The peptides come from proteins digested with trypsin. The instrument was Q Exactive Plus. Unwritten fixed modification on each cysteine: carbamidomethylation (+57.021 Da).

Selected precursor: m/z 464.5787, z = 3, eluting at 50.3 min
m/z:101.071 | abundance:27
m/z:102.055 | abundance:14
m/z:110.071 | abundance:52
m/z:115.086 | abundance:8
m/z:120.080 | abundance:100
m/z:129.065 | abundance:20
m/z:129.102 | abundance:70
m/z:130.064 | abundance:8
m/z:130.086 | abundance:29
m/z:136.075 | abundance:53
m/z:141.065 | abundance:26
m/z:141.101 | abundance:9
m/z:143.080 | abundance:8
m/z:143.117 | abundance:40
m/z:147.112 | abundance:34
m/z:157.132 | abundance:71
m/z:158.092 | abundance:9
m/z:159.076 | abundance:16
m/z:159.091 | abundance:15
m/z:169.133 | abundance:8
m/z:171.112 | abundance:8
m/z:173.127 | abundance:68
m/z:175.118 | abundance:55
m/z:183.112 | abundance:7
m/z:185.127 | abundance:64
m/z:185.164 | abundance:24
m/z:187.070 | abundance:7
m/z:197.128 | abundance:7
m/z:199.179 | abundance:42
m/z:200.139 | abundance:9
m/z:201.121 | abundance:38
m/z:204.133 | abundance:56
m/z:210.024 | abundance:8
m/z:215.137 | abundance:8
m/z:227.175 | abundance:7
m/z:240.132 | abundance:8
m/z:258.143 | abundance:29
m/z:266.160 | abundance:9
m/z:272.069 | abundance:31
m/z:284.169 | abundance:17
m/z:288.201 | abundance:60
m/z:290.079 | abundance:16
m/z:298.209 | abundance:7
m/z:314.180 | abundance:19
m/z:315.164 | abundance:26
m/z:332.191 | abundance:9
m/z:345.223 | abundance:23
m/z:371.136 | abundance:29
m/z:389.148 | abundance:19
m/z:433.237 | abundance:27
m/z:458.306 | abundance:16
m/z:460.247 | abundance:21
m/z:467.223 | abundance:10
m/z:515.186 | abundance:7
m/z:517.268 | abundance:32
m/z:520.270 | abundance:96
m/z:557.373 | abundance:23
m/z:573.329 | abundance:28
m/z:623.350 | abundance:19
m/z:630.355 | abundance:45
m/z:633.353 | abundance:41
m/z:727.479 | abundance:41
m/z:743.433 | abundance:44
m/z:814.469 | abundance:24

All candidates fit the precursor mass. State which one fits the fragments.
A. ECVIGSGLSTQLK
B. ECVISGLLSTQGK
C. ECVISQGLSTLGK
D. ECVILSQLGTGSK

Answer: B

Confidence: very strong
Fragment annotation: Q immonium = 101.071, a1 = 102.055, y1-H2O = 129.102, y1-NH3 = 130.086, y1 = 147.112, y2 = 204.133, int(ISG-H2O) = 240.132, int(ISG) = 258.143, b2-H2O = 272.069, b2 = 290.079, y3-H2O = 314.180, y3-NH3 = 315.164, y3 = 332.191, b3-H2O = 371.136, b3 = 389.148, y4 = 433.237, y5 = 520.270, y6 = 633.353